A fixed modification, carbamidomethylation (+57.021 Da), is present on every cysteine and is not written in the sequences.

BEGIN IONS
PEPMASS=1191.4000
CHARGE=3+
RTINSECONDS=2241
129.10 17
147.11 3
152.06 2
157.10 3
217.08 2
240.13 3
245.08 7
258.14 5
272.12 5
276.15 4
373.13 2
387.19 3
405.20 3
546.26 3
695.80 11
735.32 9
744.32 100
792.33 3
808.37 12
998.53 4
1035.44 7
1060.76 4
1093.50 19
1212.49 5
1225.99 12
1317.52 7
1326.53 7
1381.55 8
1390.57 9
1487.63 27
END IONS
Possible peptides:
1. GVDEQS[+79.9663]DS[+79.9663]S[+79.9663]EES[+79.9663]EEEKPPEEDKEEEEEK (fair)
Marked peaks: 147.11: y1; 276.15: y2; 405.20: y3; 792.33: y6; 1035.44: y8; 1390.57: y11; 695.80: y11++; 1487.63: y12; 744.32: y12++; 808.37: y13++; 157.10: b2; 272.12: b3; 258.14: y2-H2O; 387.19: y3-H2O; 735.32: y12-H2O++; 129.10: a2; 217.08: int. DE-CO; 245.08: int. DE; 373.13: int. DEQ

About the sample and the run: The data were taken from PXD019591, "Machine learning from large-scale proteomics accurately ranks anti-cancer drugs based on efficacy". In terms of species, the sample is from Homo sapiens. The sample: material: cancer cell line. Enzyme: trypsin. Note that the instrument was Q Exactive Plus.